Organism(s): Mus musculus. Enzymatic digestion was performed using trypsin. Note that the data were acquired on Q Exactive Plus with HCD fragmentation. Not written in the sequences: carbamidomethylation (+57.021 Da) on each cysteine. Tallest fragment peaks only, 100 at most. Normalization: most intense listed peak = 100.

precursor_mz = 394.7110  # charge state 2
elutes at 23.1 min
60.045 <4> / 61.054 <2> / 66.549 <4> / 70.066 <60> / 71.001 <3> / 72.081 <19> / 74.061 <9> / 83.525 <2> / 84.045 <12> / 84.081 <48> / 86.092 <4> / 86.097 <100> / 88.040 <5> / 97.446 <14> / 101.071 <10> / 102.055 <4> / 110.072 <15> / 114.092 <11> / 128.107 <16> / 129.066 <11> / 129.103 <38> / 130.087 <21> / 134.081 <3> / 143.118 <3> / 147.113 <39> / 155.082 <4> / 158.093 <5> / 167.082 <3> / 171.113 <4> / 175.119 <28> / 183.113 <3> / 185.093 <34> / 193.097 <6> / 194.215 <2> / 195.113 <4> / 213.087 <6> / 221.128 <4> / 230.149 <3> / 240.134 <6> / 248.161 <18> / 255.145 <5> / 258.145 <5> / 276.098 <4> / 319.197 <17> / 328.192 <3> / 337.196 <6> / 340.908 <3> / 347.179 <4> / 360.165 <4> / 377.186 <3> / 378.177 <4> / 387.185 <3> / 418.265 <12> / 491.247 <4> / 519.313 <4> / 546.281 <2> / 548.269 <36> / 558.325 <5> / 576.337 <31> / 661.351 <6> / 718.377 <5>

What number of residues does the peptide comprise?
It contains 8 residues.

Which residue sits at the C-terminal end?
That is lysine (K).

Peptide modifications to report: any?
No.

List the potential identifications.
DPGTVATK
Estimated confidence: very strong
Alternative assignments: none in contention

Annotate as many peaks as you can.
70.07 Imm-P | 72.08 Imm-V | 74.06 Imm-T | 84.08 Imm-K-NH3 | 88.04 a1 | 129.10 y1-H2O | 130.09 y1-NH3 | 147.11 y1 | 185.09 a2 | 213.09 b2 | 230.15 y2-H2O | 240.13 int. GTV-H2O | 248.16 y2 | 258.15 int. GTV | 319.20 y3 | 328.19 y7-H2O++ | 337.20 y7++ | 418.27 y4 | 519.31 y5 | 558.33 y6-H2O | 576.34 y6

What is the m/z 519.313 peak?
For m/z 519.313, the assignment is y5: the last 5 residues (TVATK), charge 1+.

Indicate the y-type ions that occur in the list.
y1, y2, y3, y4, y5, y6 and y7.

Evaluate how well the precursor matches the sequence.
Theory gives m/z 394.7111; the error is then -0.2 ppm.

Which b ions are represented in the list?
b2.